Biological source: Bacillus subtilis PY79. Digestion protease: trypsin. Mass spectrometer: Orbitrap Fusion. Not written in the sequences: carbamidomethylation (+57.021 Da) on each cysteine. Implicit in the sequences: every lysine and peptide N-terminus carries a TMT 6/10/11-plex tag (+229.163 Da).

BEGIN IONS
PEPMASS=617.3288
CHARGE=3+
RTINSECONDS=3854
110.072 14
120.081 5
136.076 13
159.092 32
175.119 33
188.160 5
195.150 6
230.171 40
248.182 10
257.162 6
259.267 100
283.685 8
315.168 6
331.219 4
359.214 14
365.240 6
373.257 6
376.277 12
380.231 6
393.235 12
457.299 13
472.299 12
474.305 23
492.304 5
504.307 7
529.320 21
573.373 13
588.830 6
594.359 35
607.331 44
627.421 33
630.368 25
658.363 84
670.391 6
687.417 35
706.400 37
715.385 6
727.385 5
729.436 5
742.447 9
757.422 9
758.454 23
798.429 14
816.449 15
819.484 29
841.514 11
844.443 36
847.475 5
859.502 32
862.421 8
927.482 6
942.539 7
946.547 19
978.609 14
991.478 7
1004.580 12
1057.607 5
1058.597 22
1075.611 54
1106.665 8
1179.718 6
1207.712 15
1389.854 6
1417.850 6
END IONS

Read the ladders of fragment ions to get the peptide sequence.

The precursor's neutral mass is 1848.965 Da, given m/z 617.3288 and charge 3+.

With water plus a proton (19.018) as the starting point, the y ladder from the C-terminus reads:
y1 175.119: +156.101 = R
y3 373.257: +198.138 = a mass that would fit V + V
y4 474.305: +101.048 = T
y5 573.373: +99.068 = V
y6 687.417: +114.044 = N
y7 758.454: +71.037 = A
y8 859.502: +101.048 = T
Final y -> MH+: 990.47 = unidentified residues

From a start of one proton (1.007), the b ions read from the N-terminal end:
b1 359.214: +358.207 = E with the terminal +229.16
b2 472.299: +113.085 = L/I
b3 529.320: +57.021 = G
b4 658.363: +129.043 = E
b5 844.443: +186.080 = W
b6 991.478: +147.035 = M(+15.99)

Putting the steps together: ELGEWM[Oxidation]TANVT<gap 198.138>R. This is not a full sequence. Mass does not tell L from I, so L stands for either.

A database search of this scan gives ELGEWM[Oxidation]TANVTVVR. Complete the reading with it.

- VV: calculated 198.137, observed 198.138
Its calculated mass is 1848.961 Da, and the precursor gives 1848.965.

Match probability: 99%
Peak annotations: 175.119 (y1), 373.257 (y3), 474.305 (y4), 573.373 (y5), 687.417 (y6), 758.454 (y7), 859.502 (y8), 359.214 (b1), 472.299 (b2), 529.320 (b3), 658.363 (b4), 844.443 (b5), 991.478 (b6), 257.162 (y2-NH3), 670.391 (y6-NH3), 942.539 (y9-CH4SO), 927.482 (b6-CH4SO), 331.219 (a1), 630.368 (a4), 816.449 (a5), 315.168 (int NVT), 159.092 (imm(W)), 230.171 (whole tag)